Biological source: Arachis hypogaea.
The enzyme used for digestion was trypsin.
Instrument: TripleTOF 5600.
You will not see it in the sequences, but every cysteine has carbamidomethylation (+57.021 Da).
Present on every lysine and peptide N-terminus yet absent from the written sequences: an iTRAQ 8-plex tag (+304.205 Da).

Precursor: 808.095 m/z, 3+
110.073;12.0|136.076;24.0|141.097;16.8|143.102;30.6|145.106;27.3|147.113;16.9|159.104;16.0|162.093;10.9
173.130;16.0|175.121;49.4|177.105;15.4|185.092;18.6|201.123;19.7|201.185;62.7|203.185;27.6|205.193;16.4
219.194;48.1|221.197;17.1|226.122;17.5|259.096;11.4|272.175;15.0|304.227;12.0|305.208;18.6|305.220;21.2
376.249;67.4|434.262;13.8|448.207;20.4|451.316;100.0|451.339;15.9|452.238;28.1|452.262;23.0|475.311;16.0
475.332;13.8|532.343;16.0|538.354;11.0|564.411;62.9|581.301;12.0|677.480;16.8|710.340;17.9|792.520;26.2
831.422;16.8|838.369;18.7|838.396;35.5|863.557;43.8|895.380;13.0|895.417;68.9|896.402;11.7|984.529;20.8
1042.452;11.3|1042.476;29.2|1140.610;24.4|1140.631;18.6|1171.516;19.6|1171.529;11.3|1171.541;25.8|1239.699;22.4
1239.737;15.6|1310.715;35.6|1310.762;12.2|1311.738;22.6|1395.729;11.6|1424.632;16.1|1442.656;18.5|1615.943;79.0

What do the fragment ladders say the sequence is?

The precursor m/z of 808.095 at charge 3+ translates to a neutral mass of 2421.263 Da.

Stepping through the y ions from the C-terminus, beginning from water plus a proton (19.018):
y1 451.316: +432.298 = K(+304.21)
y2 564.411: +113.095 = L/I
y3 677.480: +113.069 = L/I
y4 792.520: +115.040 = D
y5 863.557: +71.037 = A
Mass difference, last y ion to MH+: 1558.71 = a gap, left open

Starting from a proton (1.007), the b series reads from the N-terminus:
b2 581.301: +580.294 = a gap that could be E + M(+15.99), after taking off the terminal +304.21
b3 710.340: +129.039 = E
b4 838.396: +128.056 = Q
b5 895.417: +57.021 = G
b6 1042.476: +147.059 = F
b7 1171.529: +129.053 = E

The complement of y 863.557 lies 388.19 from b 1171.529: a gap, left open

That gives (580.294 Da)EQGFE(388.19 Da)ADLLK; these steps do not settle the rest. I and L are not distinguished.

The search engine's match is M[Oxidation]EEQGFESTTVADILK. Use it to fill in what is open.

Gap 580.294 -> [iTRAQ8plex]-M[Oxidation]E (580.283)
Gap 388.19 -> STTV (388.196)
Total: 2421.256 Da calculated, 2421.263 Da from the precursor.

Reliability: very high, 99%
What each peak is:
y1 451.316
y7(2+) 532.343
y2 564.411
b2 581.301
y3 677.480
b3 710.340
y4 792.520
b5-CH4SO 831.422
b4 838.396
y5 863.557
b5 895.417
b6 1042.476
b7 1171.529
b10-H2O 1442.656